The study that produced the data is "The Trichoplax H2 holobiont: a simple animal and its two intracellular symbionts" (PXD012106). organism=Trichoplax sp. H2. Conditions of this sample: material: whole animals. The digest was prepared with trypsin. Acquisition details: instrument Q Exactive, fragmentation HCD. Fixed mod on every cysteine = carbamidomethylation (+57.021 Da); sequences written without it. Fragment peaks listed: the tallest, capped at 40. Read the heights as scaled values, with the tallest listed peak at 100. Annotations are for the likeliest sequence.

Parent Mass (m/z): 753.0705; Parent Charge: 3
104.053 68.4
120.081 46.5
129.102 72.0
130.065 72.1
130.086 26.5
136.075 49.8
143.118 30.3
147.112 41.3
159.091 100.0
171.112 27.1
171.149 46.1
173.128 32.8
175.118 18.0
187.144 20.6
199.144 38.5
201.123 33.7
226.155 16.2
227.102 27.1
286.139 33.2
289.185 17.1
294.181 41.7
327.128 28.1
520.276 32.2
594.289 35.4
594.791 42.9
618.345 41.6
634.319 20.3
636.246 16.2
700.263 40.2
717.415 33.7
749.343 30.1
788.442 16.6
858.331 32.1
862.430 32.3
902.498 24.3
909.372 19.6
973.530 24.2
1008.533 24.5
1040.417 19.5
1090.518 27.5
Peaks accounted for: 175.118 = y1, 171.112 = b2, 286.139 = b3, 143.118 = a2
Sequences that fit:
1. GLDVDSLVVGHVQVNQATHIR, possible, 60%
Observed mass: 2256.190 Da